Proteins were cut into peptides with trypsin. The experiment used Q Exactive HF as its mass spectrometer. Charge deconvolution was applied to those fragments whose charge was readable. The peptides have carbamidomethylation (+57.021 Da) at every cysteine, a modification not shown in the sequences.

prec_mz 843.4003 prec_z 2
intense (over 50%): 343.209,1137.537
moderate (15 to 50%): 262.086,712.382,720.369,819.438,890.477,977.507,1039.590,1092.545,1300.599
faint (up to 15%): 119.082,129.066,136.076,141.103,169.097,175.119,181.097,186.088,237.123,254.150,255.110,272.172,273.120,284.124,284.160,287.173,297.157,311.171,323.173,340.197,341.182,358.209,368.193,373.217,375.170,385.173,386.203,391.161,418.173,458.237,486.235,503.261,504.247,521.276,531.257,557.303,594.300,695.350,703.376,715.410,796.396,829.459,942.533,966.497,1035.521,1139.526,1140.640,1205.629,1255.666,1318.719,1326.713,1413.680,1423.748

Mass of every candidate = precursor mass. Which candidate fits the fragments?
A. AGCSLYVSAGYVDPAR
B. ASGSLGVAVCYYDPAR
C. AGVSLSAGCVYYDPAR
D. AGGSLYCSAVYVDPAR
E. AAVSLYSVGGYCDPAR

Candidate D: AGGSLYCSAVYVDPAR. b and y ions with a match: 6 for A, 3 for B, 4 for C, 15 for D and 3 for E.

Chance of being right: 99%
Interpreted peaks:
  175.12 y1
  343.21 y3
  458.24 y4
  557.30 y5
  720.37 y6
  819.44 y7
  890.48 y8
  977.51 y9
  1137.54 y10
  1300.60 y11
  1413.68 y12
  129.07 b2
  186.09 b3
  273.12 b4
  386.20 b5
  255.11 b4-H2O
  368.19 b5-H2O
  531.26 b6-H2O
  358.21 a5
  141.10 int. PA-CO
  169.10 int. PA
  284.12 int. DPA
  418.17 int. CSAV
  136.08 imm. Y